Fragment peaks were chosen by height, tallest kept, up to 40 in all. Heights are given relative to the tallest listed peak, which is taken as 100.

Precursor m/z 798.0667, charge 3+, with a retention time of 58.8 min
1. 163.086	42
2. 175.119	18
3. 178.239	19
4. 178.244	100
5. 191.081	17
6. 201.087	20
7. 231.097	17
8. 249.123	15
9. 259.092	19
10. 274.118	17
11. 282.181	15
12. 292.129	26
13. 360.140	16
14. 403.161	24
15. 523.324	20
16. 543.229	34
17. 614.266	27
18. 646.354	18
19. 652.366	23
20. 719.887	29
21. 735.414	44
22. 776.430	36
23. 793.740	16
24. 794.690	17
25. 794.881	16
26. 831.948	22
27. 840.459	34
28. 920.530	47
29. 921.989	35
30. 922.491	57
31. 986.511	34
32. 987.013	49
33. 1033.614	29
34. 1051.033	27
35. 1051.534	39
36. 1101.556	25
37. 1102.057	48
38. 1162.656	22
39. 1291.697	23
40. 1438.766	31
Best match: [Carbamyl]-FTEEYQLFEELGKGAFSVVR, 0.85 / something unlisted, 0.15
Modifications: carbamylation on the N-terminus | Elemental formula: C110H162N26O34 | Precursor mass error: +1.5 ppm | Matched intensity: 72% | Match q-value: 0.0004 | Source protein: Calcium/calmodulin-dependent protein kinase type II subunit alpha (CAMK2A, Q9UQM7) | Taxon: Homo sapiens | Neutral mass: 2391.178 Da
Annotated peaks:
ion	m/z
a1+	163.086
y1+	175.119
b1+	191.081
TE internal	231.097
EE internal	259.092
b2-H2O+	274.118
b2+	292.129
TEE internal	360.140
b3-H2O+	403.161
y12++	646.354
y13++	719.887
y7+	735.414
y14++	776.430
y15-NH3++	831.948
y15++	840.459
y9+	920.530
y16++	921.989
y16++ M+1	922.491
y17++	986.511
y17++ M+1	987.013
y10+	1033.614
y18++	1051.033
y18++ M+1	1051.534
y19++	1101.556
y19++ M+1	1102.057
y11+	1162.656
y12+	1291.697
y13+	1438.766

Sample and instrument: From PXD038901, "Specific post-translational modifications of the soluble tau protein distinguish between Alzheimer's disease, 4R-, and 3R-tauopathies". Species sampled: Homo sapiens. Experimental condition: material: post mortem brain cortex. Digestion was done with trypsin. Fragment spectra were generated by HCD and measured on Orbitrap Fusion Lumos.